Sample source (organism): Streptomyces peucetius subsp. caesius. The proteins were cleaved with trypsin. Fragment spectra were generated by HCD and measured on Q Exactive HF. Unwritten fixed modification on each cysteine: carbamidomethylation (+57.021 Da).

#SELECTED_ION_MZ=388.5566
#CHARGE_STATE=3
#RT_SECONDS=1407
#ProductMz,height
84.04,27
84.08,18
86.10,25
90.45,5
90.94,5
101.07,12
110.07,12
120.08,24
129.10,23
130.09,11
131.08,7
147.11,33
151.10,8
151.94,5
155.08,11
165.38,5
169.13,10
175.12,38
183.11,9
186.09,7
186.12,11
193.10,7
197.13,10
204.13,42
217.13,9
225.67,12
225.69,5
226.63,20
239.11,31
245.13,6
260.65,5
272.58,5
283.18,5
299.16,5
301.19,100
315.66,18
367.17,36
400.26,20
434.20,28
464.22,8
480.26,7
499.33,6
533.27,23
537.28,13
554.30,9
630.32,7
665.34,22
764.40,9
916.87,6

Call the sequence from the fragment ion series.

The precursor ion (m/z 388.5566, charge 3+) has a neutral mass of 1162.648 Da.

y ladder, starting at 19.018 for water plus a proton, read from the C-terminus:
y1 147.11: +128.09 = K
y2 204.13: +57.02 = G
y3 301.19: +97.06 = P
y4 400.26: +99.07 = V
y5 499.33: +99.07 = V
The last y ion falls 664.33 short of MH+, which corresponds to a gap that this step does not resolve

b-ion series, N-terminus onward, starting at 1.007 (a proton):
b2 239.11: +238.10 = a gap that fits H + T (order open)
b3 367.17: +128.06 = Q
b4 480.26: +113.09 = L/I
b5 537.28: +57.02 = G
b6 665.34: +128.06 = Q
b7 764.40: +99.06 = V

What the steps support is [238.10]QLGQVVPGK; they leave the rest open. Mass does not tell L from I, so L stands for either.

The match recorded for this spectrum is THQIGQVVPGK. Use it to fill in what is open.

238.10 Da is TH, whose residues add up to 238.107.
Its calculated mass is 1162.646 Da, and the precursor gives 1162.648.

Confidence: almost certain, 99%
Annotated peaks:
- Q-17 immonium, 84.04
- K-17 immonium, 84.08
- L/I immonium, 86.10
- Q immonium, 101.07
- H immonium, 110.07
- y1-18, 129.10
- y1-17, 130.09
- y1, 147.11
- y3^2, 151.10
- int(PG), 155.08
- int(VP-28), 169.13
- int(GQ), 186.09
- y2-18, 186.12
- int(VP), 197.13
- y2, 204.13
- b2, 239.11
- y3-18, 283.18
- y3, 301.19
- b3, 367.17
- y4, 400.26
- b4, 480.26
- y5, 499.33
- b5, 537.28
- b6, 665.34
- b7, 764.40